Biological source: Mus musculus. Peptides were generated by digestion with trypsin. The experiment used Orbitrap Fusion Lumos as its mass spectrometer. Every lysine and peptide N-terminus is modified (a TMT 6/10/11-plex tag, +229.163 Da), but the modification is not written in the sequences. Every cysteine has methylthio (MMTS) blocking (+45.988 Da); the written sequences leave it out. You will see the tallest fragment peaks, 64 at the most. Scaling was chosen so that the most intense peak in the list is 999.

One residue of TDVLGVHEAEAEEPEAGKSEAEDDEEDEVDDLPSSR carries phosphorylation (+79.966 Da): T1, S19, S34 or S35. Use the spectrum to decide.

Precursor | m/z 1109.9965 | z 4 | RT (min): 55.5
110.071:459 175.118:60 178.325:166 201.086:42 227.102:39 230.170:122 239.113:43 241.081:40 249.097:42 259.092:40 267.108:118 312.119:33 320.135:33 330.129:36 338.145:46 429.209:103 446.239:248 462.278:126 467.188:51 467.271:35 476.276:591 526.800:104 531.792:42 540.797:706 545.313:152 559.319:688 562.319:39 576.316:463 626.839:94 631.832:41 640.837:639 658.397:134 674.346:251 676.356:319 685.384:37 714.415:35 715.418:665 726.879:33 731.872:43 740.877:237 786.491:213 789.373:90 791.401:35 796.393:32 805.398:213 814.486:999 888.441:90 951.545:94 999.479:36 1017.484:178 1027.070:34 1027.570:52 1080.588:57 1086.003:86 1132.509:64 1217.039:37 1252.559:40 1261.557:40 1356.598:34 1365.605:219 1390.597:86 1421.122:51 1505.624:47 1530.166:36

The ions y5 at 559.319, y6 at 674.346 and y9 at 1017.484 fit S19 and not S34. Take y5 at 559.319, y6 at 674.346 and y9 at 1017.484: this evidence fits S19 and not S35. The ion evidence from b8++ at 540.797, b5 at 715.418 and b6 at 814.486 matches a modified S19 and not a modification on T1. TDVLGVHEAEAEEPEAGKS(+79.97)EAEDDEEDEVDDLPSSR, modified at S19.

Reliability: 99%
Matched peaks:
* 814.486 = b6
* 540.797 = b8++
* 559.319 = y5
* 715.418 = b5
* 640.837 = b10++
* 476.276 = b7++
* 576.316 = b9++
* 110.071 = imm(H)
* 676.356 = b11++
* 674.346 = y6
* 740.877 = b12++
* 1365.605 = y23-H3PO4++
* 786.491 = a6
* 805.398 = b13++
* 1017.484 = y9
* 545.313 = b3
* 658.397 = b4
* 230.170 = intact tag
* 267.108 = internal HE
* 429.209 = y4-NH3
* 951.545 = b7
* 888.441 = y8
* 789.373 = y7
* 1390.597 = y12
* 1132.509 = y10
* 175.118 = y1
* 1080.588 = b8
* 467.188 = internal HEAE
* 1505.624 = y13
* 338.145 = internal HEA
* 731.872 = b12-H2O++
* 239.113 = internal HE-CO
* 249.097 = internal HE-H2O
* 531.792 = b8-H2O++
* 201.086 = internal EA
* 631.832 = b10-H2O++
* 1252.559 = y21-H3PO4++
* 259.092 = internal EE
* 1261.557 = y11
* 241.081 = internal EE-H2O
* 227.102 = internal EP
* 1217.039 = y20-H3PO4++
* 1530.166 = y26-H3PO4++
* 999.479 = y9-H2O
* 330.129 = internal EAE
* 467.271 = b7-H2O++
* 320.135 = internal HEA-H2O
* 312.119 = internal EAE-H2O
* 796.393 = b13-H2O++